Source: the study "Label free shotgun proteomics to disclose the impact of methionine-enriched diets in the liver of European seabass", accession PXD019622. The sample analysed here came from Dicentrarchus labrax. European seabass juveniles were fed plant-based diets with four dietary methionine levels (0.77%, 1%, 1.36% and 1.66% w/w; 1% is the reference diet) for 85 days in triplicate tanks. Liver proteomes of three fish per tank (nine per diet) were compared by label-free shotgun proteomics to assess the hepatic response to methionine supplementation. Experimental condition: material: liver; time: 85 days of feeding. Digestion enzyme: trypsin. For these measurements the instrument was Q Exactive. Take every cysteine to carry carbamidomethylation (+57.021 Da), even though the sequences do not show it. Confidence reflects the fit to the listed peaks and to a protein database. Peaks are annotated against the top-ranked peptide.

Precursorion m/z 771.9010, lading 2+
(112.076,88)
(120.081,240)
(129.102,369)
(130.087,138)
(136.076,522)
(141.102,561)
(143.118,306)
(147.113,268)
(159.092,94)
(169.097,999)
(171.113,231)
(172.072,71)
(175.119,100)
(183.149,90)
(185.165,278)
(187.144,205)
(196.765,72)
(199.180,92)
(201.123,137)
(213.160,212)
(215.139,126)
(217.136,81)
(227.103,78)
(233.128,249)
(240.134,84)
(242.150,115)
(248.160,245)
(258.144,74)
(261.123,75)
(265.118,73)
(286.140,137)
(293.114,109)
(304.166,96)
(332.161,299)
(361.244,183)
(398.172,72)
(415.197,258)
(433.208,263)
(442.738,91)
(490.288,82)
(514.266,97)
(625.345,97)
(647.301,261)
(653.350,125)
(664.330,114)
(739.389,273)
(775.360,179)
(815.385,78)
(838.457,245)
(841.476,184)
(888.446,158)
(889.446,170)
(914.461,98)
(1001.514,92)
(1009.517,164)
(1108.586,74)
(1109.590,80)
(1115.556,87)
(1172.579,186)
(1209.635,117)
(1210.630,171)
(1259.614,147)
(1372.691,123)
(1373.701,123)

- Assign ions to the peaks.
  120.081	imm(F)
136.076	imm(Y)
143.118	a2
171.113	b2
175.119	y1
240.134	LSG-H2O internal
258.144	LSG internal
304.166	FGV internal
625.345	y5
739.389	y6
838.457	y7
1001.514	y8
1115.556	y9
1172.579	y10
1259.614	y11
1372.691	y12
1373.701	y12 isotope

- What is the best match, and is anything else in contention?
  AVLSGNYVNFGVFR
Conf.: 90%